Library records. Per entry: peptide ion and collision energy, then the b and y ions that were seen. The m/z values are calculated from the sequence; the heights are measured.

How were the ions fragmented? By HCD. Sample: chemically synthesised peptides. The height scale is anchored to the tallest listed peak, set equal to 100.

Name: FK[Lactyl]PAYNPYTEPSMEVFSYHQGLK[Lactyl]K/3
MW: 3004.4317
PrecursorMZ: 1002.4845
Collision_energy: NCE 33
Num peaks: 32
147.113 13 y(1)
347.229 24 y(2)
348.192 87 b(2)
391.730 6 y(6)++
445.245 5 b(3)
460.313 4 y(3)
516.282 7 b(4)
516.777 4 y(8)++
517.334 27 y(4)
590.311 6 y(9)++
645.393 22 y(5)
679.345 5 b(5)
782.452 41 y(6)
793.388 11 b(6)
861.930 52 y(14)++
926.451 10 y(15)++
945.515 18 y(7)
976.975 9 y(16)++
1032.547 34 y(8)
1058.506 5 y(17)++
1107.033 51 y(18)++
1164.054 9 y(19)++
1179.616 56 y(9)
1278.684 28 y(10)
1329.631 10 y(22)++
1330.112 30 b(22)++
1407.727 21 y(11)
1538.767 9 y(12)
1625.799 9 y(13)
1722.852 100 y(14)
1851.895 10 y(15)
1952.942 8 y(16)

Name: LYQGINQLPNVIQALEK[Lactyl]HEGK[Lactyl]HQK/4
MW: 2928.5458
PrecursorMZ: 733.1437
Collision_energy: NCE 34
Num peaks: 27
147.113 33 y(1)
275.171 12 y(2)
277.155 16 b(2)
405.213 13 b(3)
412.230 18 y(3)
462.235 22 b(4)
568.296 10 y(8)++
575.319 18 b(5)
667.357 15 y(16)+++
669.368 18 y(5)
689.360 33 y(10)++
689.362 33 b(6)
724.878 46 y(11)++
788.908 27 y(12)++
798.410 18 y(6)
817.420 36 b(7)
845.450 32 y(13)++
894.984 15 y(14)++
930.504 12 b(8)
935.469 33 y(7)
952.005 8 y(15)++
1000.532 96 y(16)++
1135.585 100 y(8)
1264.628 22 y(9)
1377.712 13 y(10)
1448.749 26 y(11)
1576.808 15 y(12)

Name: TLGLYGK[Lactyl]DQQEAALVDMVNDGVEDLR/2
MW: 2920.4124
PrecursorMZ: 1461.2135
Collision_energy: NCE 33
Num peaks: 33
175.119 17 y(1)
215.139 11 b(2)
272.160 28 b(3)
288.203 100 y(2)
385.245 9 b(4)
403.230 13 y(3)
532.273 11 y(4)
548.308 4 b(5)
605.329 1 b(6)
631.341 3 y(5)
688.362 91 y(6)
724.357 1 b(13)++
803.389 14 y(7)
805.445 4 b(7)
917.432 41 y(8)
920.472 5 b(8)
1016.501 21 y(9)
1048.531 3 b(9)
1117.536 1 b(20)++
1147.541 44 y(10)
1176.589 3 b(10)
1187.563 1 y(21)++
1262.568 55 y(11)
1305.632 3 b(11)
1361.637 36 y(12)
1376.669 2 b(12)
1447.706 1 b(13)
1474.721 29 y(13)
1545.758 22 y(14)
1560.790 1 b(14)
1616.795 18 y(15)
1745.837 11 y(16)
1873.896 4 y(17)

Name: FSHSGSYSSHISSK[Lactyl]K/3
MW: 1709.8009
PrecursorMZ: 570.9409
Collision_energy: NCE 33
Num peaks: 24
147.113 18 y(1)
235.108 5 b(2)
347.229 22 y(2)
372.167 18 b(3)
386.222 20 y(6)++
429.738 11 y(7)++
434.261 21 y(3)
459.199 8 b(4)
473.254 4 y(8)++
521.293 100 y(4)
539.223 16 b(10)++
554.785 12 y(9)++
598.301 10 y(10)++
603.252 5 b(6)
626.812 21 y(11)++
634.377 63 y(5)
639.281 5 b(12)++
670.328 70 y(12)++
738.857 12 y(13)++
766.315 7 b(7)
771.436 12 y(6)
858.468 13 y(7)
940.380 11 b(9)
945.500 17 y(8)

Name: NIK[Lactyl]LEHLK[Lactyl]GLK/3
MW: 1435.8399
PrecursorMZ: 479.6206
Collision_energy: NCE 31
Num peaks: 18
147.113 23 y(1)
159.113 6 y(3)++
228.134 12 b(2)
260.197 4 y(2)
271.171 5 b(4)++
317.218 6 y(3)
384.242 12 y(6)++
428.250 1 b(3)
448.764 4 y(7)++
505.306 14 y(8)++
517.334 11 y(4)
605.364 100 y(9)++
630.419 8 y(5)
661.906 8 y(10)++
670.377 1 b(5)
767.477 9 y(6)
896.520 11 y(7)
1009.604 3 y(8)

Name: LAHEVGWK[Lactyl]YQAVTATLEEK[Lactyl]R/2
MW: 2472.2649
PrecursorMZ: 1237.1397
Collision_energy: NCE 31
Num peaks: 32
175.119 32 y(1)
185.128 8 b(2)
322.187 59 b(3)
375.235 41 y(2)
451.230 100 b(4)
504.278 13 y(3)
550.298 80 b(5)
595.325 4 y(10)++
607.320 38 b(6)
633.320 15 y(4)
659.354 2 y(11)++
746.404 18 y(5)
778.399 6 b(13)++
793.399 66 b(7)
847.452 37 y(6)
918.489 29 y(7)
993.515 87 b(8)
1019.537 44 y(8)
1076.550 1 y(17)++
1118.605 24 y(9)
1145.079 62 y(18)++
1156.579 26 b(9)
1180.598 6 y(19)++
1189.642 26 y(10)
1317.701 28 y(11)
1355.674 8 b(11)
1454.743 18 b(12)
1480.764 48 y(12)
1555.790 4 b(13)
1680.880 35 y(13)
1866.960 13 y(14)
1923.981 48 y(15)

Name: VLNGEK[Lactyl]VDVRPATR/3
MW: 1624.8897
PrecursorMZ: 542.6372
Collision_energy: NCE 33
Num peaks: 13
175.119 22 y(1)
213.160 15 b(2)
327.203 3 b(3)
350.217 43 y(6)++
407.730 4 y(7)++
444.257 10 y(4)
457.264 5 y(8)++
557.322 11 y(9)++
621.844 8 y(10)++
650.354 34 y(11)++
699.426 8 y(6)
707.376 100 y(12)++
763.918 22 y(13)++

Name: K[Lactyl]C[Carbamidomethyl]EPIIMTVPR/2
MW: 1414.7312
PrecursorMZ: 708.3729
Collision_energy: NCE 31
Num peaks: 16
175.119 46 y(1)
272.172 38 y(2)
407.212 2 b(6)++
463.778 4 y(8)++
472.288 18 y(4)
472.733 7 b(7)++
490.197 1 b(3)
572.791 4 b(9)++
603.328 27 y(5)
716.412 23 y(6)
813.417 1 b(6)
829.496 10 y(7)
926.549 100 y(8)
1045.506 1 b(8)
1055.592 52 y(9)
1215.622 1 y(10)

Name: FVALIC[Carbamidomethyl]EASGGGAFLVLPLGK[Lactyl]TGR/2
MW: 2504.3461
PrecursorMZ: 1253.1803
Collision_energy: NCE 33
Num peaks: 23
175.119 9 y(1)
232.140 5 y(2)
247.144 29 b(2)
318.181 57 b(3)
333.188 8 y(3)
431.265 21 b(4)
533.304 3 y(4)
544.349 4 b(5)
590.326 11 y(5)
703.410 3 y(6)
800.462 100 y(7)
801.454 33 y(16)++
913.547 57 y(8)
1012.615 20 y(9)
1125.699 18 y(10)
1272.767 19 y(11)
1343.805 8 y(12)
1400.826 9 y(13)
1457.848 11 y(14)
1514.869 22 y(15)
1601.901 22 y(16)
1672.938 17 y(17)
1801.981 6 y(18)

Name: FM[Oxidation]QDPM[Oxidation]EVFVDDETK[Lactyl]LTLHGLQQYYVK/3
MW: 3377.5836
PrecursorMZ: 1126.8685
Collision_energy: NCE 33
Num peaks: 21
147.113 40 y(1)
246.181 25 y(2)
295.111 100 b(2)
409.245 40 y(3)
423.170 22 b(3)
538.197 46 b(4)
568.298 16 y(9)++
572.308 23 y(4)
700.366 12 y(5)
828.425 13 y(6)
882.488 12 y(14)++
941.509 13 y(7)
998.531 70 y(8)
1062.036 15 y(17)++
1135.589 69 y(9)
1185.105 49 y(19)++
1248.674 28 y(10)
1299.160 11 y(21)++
1349.721 29 y(11)
1421.204 17 y(23)++
1462.805 29 y(12)

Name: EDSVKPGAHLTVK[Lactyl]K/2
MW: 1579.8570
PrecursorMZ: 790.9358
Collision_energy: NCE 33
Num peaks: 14
147.113 13 y(1)
332.109 38 b(3)
347.229 46 y(2)
446.297 11 y(3)
547.345 17 y(4)
575.851 30 y(10)++
656.325 6 b(6)
660.429 8 y(5)
668.901 10 y(12)++
717.883 10 b(13)++
797.488 8 y(6)
1022.599 100 y(9)
1150.694 17 y(10)
1234.643 10 b(12)

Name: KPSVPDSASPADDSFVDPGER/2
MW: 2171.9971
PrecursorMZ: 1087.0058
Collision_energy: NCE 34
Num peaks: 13
175.119 10 y(1)
226.155 9 b(2)
412.255 10 b(4)
458.236 100 y(4)
573.263 3 y(5)
624.335 3 b(6)
881.382 3 y(17)++
906.432 6 y(8)
1021.458 3 y(9)
1304.575 8 y(12)
1391.607 3 y(13)
1715.776 5 b(17)
1761.756 13 y(17)

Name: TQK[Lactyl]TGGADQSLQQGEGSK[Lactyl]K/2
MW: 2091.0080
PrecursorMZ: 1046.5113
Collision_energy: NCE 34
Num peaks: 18
147.113 5 y(1)
230.114 24 b(2)
347.229 18 y(2)
430.230 39 b(3)
434.261 6 y(3)
491.282 31 y(4)
620.325 5 y(5)
677.346 43 y(6)
805.405 19 y(7)
933.464 21 y(8)
1046.548 100 y(9)
1133.580 23 y(10)
1261.638 8 y(11)
1376.665 18 y(12)
1447.702 5 y(13)
1504.724 9 y(14)
1561.745 25 y(15)
1662.793 20 y(16)

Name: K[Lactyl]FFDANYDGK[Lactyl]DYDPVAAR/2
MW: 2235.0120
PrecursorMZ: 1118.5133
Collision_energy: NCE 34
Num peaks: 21
175.119 13 y(1)
246.156 6 y(2)
317.193 9 y(3)
348.192 16 b(2)
416.262 1 y(4)
495.260 11 b(3)
513.314 100 y(5)
610.287 6 b(4)
628.341 8 y(6)
681.324 2 b(5)
791.405 14 y(7)
795.367 1 b(6)
906.432 10 y(8)
1106.548 3 y(9)
1163.569 22 y(10)
1278.596 15 y(11)
1441.659 12 y(12)
1555.702 8 y(13)
1626.739 5 y(14)
1741.766 4 y(15)
1888.835 4 y(16)